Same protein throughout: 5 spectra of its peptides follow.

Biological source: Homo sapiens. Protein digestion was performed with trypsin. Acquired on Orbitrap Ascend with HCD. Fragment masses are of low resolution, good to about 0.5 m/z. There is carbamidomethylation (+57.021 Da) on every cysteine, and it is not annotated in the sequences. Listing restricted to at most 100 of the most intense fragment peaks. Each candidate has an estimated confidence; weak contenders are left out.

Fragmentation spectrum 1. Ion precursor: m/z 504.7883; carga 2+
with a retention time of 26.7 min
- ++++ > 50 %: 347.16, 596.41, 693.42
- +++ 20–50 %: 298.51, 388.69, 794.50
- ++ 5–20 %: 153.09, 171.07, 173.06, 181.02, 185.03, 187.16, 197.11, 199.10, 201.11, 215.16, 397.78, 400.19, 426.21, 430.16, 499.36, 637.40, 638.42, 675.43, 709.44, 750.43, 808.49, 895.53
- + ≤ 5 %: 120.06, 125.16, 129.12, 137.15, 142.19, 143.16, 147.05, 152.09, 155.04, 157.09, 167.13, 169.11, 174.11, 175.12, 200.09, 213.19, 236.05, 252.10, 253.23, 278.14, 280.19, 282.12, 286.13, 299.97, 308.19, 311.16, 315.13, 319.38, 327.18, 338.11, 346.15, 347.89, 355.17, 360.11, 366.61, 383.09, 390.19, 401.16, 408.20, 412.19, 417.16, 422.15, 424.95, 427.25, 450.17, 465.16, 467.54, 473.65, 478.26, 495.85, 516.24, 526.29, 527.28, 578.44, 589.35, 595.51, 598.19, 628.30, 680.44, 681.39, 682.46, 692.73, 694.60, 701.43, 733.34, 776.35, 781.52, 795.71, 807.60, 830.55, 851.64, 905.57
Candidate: LTTPPVNTR(+10.01), probability 0.99
Matched peaks: 596.41 y5 | 693.42 y6 | 347.16 y6++ | 794.50 y7 | 298.51 y5++ | 388.69 y7-H2O++ | 197.11 b2-H2O | 499.36 y4 | 187.16 a2 | 675.43 y6-H2O | 895.53 y8 | 215.16 b2 | 400.19 y3 | 578.44 y5-H2O | 167.13 y1-H2O | 694.60 y6 isotope

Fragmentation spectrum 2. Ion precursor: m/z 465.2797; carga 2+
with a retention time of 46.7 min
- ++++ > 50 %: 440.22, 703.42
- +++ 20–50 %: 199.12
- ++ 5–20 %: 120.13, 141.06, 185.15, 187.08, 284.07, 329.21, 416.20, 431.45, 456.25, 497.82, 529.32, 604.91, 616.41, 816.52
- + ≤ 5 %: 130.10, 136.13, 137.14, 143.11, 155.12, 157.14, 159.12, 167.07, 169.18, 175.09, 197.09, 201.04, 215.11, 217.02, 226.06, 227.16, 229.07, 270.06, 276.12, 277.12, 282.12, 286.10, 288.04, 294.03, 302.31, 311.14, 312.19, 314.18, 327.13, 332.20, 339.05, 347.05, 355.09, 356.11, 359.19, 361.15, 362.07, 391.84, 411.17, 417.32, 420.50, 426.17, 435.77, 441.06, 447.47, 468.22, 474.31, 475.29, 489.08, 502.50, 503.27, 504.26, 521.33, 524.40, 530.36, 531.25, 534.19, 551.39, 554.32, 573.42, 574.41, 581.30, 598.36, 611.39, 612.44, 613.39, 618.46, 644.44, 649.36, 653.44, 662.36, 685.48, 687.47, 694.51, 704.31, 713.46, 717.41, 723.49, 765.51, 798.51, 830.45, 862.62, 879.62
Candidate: LLSSLGGFK(+8.01), probability 0.99
Matched peaks: 703.42 y7 | 199.12 a2 | 816.52 y8 | 456.25 parent-H2O++ | 120.13 immonium F | 616.41 y6 | 416.20 y4 | 529.32 y5 | 227.16 b2 | 359.19 y3 | 302.31 y2 | 155.12 y1 | 685.48 y7-H2O | 704.31 y7 isotope | 598.36 y6-H2O | 314.18 b3 | 798.51 y8-H2O | 417.32 y4 isotope

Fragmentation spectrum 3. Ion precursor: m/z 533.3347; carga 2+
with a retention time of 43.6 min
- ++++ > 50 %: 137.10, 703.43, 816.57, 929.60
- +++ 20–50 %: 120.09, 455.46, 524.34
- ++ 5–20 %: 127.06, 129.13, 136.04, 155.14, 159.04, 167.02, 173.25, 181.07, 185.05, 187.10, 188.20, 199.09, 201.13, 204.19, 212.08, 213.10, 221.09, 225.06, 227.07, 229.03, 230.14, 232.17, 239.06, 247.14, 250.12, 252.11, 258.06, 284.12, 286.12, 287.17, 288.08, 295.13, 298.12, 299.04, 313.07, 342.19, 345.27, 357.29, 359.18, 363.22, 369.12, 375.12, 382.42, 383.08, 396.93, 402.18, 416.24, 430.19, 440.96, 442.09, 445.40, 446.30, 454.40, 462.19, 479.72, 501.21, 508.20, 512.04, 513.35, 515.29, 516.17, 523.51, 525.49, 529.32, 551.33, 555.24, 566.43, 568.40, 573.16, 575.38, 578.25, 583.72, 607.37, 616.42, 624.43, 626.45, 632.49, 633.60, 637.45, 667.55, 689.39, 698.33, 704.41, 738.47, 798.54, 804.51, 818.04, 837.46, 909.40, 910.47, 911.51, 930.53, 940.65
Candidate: K(+8.01)LLSSLGGFK(+8.01), probability 0.99
Matched peaks: 816.57 y8 | 137.10 y1-H2O | 929.60 y9 | 703.43 y7 | 524.34 parent-H2O++ | 120.09 immonium F | 416.24 y4 | 616.42 y6 | 359.18 y3 | 155.14 y1 | 232.17 b2-H2O | 529.32 y5 | 632.49 b6-H2O | 284.12 y2-H2O | 363.22 b3 | 250.12 b2 | 930.53 y9 isotope | 689.39 b7-H2O | 798.54 y8-H2O | 345.27 b3-H2O | 704.41 y7 isotope | 633.60 b6-H2O isotope | 342.19 y3-NH3

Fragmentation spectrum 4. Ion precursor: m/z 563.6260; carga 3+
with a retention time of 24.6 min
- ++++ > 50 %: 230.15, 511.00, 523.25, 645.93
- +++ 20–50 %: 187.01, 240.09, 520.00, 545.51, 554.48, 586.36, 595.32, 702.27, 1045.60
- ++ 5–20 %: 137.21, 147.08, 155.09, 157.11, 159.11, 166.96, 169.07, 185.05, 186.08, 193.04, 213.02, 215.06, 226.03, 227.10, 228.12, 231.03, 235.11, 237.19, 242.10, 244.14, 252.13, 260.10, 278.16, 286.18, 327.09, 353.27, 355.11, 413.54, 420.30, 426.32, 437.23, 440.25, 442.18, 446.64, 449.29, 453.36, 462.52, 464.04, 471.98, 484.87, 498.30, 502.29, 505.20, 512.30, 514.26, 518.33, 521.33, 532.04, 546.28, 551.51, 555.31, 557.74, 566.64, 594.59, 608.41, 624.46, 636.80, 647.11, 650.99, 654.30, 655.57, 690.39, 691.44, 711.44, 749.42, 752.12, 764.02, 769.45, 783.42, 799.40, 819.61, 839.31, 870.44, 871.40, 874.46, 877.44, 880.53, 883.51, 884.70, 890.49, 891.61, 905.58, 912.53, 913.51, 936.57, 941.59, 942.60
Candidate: EGVLTGSPEQK(+8.01)EEAAK(+8.01), probability 0.99
Matched peaks: 645.93 y12++ | 523.25 y9++ | 595.32 y11++ | 702.27 y13++ | 1045.60 y9 | 187.01 b2 | 691.44 y6 | 155.09 y1 | 819.61 y7 | 159.11 a2 | 870.44 b9 | 426.32 y4 | 169.07 b2-H2O | 752.12 y14++ | 871.40 b9 isotope | 226.03 y2 | 286.18 b3

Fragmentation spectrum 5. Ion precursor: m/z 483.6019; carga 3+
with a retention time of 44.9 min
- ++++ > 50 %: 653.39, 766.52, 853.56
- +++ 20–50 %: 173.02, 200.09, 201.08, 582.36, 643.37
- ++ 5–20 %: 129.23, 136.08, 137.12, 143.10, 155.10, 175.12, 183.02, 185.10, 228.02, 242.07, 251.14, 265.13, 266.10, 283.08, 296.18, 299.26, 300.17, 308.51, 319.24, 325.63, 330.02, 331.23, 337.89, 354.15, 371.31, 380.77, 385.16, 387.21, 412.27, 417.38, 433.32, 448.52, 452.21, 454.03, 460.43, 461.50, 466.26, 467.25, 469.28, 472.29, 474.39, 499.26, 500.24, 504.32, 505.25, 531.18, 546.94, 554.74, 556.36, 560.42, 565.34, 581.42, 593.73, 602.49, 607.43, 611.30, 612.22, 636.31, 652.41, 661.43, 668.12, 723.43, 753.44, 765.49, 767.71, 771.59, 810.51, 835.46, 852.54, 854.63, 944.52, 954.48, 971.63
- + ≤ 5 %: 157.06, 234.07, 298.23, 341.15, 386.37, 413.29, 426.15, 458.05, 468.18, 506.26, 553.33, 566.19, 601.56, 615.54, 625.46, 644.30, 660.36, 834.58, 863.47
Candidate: NLLHSLQSSGIGSK(+8.01), probability 0.99
Matched peaks: 643.37 y7 | 200.09 a2 | 299.26 y3 | 469.28 y5 | 155.10 y1 | 556.36 y6 | 137.12 y1-H2O | 283.08 b5++ | 554.74 y11++ | 565.34 b5 | 971.63 y10 | 412.27 y4 | 661.43 b6-NH3 | 341.15 b3 | 644.30 y7 isotope | 566.19 b5 isotope

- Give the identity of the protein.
  Stalled ribosome sensor GCN1 (GCN1, Q92616).